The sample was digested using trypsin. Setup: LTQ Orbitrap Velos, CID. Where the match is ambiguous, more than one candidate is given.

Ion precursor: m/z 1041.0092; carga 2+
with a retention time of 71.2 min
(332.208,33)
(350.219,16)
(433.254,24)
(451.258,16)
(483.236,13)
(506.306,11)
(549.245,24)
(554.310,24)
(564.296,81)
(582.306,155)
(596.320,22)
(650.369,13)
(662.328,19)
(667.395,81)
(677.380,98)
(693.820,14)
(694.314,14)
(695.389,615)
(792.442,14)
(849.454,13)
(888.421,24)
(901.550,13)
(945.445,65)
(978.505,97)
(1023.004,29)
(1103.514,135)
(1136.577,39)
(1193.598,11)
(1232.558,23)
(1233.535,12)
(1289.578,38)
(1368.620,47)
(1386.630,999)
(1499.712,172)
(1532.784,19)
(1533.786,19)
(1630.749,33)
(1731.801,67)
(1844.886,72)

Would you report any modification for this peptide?
No.

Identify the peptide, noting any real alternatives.
HVITMLPGEGTGPEICEAAR [0.99]

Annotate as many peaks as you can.
1386.630 [y14] | 695.389 [b6] | 1499.712 [y15] | 582.306 [b5] | 1103.514 [y11] | 677.380 [b6-H2O] | 978.505 [b9] | 667.395 [a6] | 564.296 [b5-H2O] | 1844.886 [y18] | 1731.801 [y17] | 945.445 [y9] | 1368.620 [y14-H2O] | 1136.577 [b11] | 1289.578 [y13] | 1630.749 [y16] | 332.208 [b3-H2O] | 554.310 [a5] | 888.421 [y8] | 433.254 [b4-H2O] | 549.245 [y5] | 1232.558 [y12] | 1533.786 [b15 isotope] | 662.328 [y6] | 1532.784 [b15] | 350.219 [b3] | 693.820 [y14++] | 792.442 [b7] | 1193.598 [b12]

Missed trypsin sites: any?
None present.